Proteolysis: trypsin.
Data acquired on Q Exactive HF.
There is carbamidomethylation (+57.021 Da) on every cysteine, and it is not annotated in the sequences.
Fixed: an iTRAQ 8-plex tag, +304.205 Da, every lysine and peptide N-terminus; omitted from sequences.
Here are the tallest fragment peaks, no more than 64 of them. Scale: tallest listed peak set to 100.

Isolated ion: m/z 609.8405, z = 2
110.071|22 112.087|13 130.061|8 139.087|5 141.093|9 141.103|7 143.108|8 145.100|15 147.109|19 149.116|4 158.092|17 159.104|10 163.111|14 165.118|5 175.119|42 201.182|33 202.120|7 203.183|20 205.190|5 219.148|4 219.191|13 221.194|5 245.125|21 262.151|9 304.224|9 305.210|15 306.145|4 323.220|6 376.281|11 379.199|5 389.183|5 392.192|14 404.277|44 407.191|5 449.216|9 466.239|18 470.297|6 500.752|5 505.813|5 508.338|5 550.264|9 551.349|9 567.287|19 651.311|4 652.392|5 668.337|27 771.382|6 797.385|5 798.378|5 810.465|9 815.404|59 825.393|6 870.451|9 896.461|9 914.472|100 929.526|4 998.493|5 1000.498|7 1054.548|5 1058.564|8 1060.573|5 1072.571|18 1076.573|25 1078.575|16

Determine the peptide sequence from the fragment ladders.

The precursor at m/z 609.8405 with charge 2+ has a neutral mass of 1217.666 Da.

y series, C-terminal residue first, counted from water plus a proton (19.018):
y1 175.119: +156.101 = R
y2 262.151: +87.032 = S
y4 466.239: +204.088 = a mass that would fit F + G
y5 567.287: +101.048 = T
y6 668.337: +101.050 = T
y7 815.404: +147.067 = F
The gap from the last y ion to the whole peptide (MH+) is 403.27, which corresponds to V with the terminal +304.21

Take a proton (1.007) as the start and read the b series from the N-terminus:
b1 404.277: +403.270 = V with the terminal +304.21
b2 551.349: +147.072 = F
b3 652.392: +101.043 = T
b5 810.465: +158.073 = a mass that would fit A + S, or G + T
Final b -> MH+ less water: 390.20 = an unassigned stretch

Joining the ladders at b 810.465 and y 466.239: 57.02 = G
Joining the ladders at b 810.465 and y 262.151: 147.06 = F

Result: VFTTGFSR, 1217.671 Da (calculated).

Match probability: 99%
Marked peaks: 175.119 -> y1 | 262.151 -> y2 | 466.239 -> y4 | 567.287 -> y5 | 668.337 -> y6 | 815.404 -> y7 | 404.277 -> b1 | 551.349 -> b2 | 652.392 -> b3 | 810.465 -> b5 | 158.092 -> y1-NH3 | 245.125 -> y2-NH3 | 392.192 -> y3-NH3 | 449.216 -> y4-NH3 | 550.264 -> y5-NH3 | 651.311 -> y6-NH3 | 797.385 -> y7-H2O | 798.378 -> y7-NH3 | 376.281 -> a1 | 306.145 -> TGF internal | 407.191 -> FTTG internal | 112.087 -> R-NH3 immonium | 305.210 -> cleaved tag